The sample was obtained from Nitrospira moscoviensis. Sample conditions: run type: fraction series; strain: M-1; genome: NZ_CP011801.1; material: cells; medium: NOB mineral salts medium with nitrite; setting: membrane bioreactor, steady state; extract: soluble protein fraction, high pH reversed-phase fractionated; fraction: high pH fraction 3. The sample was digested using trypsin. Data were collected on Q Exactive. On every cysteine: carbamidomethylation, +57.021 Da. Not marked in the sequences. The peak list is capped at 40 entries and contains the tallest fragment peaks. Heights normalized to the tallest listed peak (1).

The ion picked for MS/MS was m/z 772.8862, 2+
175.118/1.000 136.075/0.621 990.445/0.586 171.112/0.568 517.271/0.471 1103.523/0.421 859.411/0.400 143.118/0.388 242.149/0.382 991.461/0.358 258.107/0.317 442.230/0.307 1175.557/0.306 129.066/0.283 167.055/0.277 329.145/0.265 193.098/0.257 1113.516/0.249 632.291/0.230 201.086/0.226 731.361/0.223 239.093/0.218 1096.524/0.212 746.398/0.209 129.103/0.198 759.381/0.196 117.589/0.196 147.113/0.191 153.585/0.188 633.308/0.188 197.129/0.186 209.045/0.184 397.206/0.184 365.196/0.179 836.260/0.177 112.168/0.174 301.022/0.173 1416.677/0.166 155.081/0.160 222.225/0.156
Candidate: IGAEALMQVDQVDR
P(correct): 0.99
PTMs: none | Elemental formula: C64H109N19O23S | Bonds covered: 9 of 13 | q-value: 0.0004 | From protein: Putative Permease, YjgP/YjgQ family (NITMOv2_1858, A0A0K2GBF1) | Position in protein: 155-168 | Protein's organism: Nitrospira moscoviensis | Measured neutral mass: 1543.758 Da
Peak assignments: [(143.118, "a2"), (171.112, "b2"), (175.118, "y1"), (242.149, "b3"), (258.107, "int GAE"), (329.145, "int GAEA"), (442.230, "b5"), (517.271, "y4"), (632.291, "y5"), (731.361, "y6"), (859.411, "y7"), (990.445, "y8")]